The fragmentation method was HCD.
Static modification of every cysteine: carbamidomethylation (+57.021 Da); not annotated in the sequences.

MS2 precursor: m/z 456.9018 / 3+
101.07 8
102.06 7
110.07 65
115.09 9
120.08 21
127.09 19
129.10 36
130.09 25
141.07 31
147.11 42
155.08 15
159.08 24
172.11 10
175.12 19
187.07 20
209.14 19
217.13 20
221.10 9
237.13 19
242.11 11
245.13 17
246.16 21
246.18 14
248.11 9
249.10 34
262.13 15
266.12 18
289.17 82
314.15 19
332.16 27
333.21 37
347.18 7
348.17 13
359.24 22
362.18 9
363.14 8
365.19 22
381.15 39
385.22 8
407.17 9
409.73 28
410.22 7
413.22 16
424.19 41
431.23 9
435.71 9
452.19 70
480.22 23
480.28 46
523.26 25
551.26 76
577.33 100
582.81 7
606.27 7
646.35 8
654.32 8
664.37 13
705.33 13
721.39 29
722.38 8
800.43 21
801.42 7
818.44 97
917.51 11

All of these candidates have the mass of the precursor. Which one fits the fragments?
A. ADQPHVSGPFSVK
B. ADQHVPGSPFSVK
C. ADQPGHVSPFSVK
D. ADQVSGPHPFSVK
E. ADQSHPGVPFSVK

It's B: ADQHVPGSPFSVK. How many b and y ions does each candidate match? 8 for A, 15 for B, 10 for C, 7 for D and 7 for E.

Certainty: 0.99
Fragment matches: 147.11 y1, 246.18 y2, 333.21 y3, 480.28 y4, 577.33 y5, 289.17 y5²⁺, 664.37 y6, 721.39 y7, 818.44 y8, 409.73 y8²⁺, 917.51 y9, 187.07 b2, 452.19 b4, 551.26 b5, 705.33 b7, 129.10 y1-H2O, 130.09 y1-NH3, 800.43 y8-H2O, 582.81 y11-H2O²⁺, 159.08 a2, 424.19 a4, 523.26 a5, 127.09 internal PG-CO, 155.08 internal PG, 209.14 internal HV-CO, 217.13 internal PF-CO, 237.13 internal HV, 242.11 internal PGS, 245.13 internal PF, 266.12 internal QH, 314.15 internal SPF-H2O, 332.16 internal SPF, 365.19 internal QHV, 381.15 internal DQH, 431.23 internal PFSV, 480.22 internal DQHV, 101.07 Imm-Q, 110.07 Imm-H, 120.08 Imm-F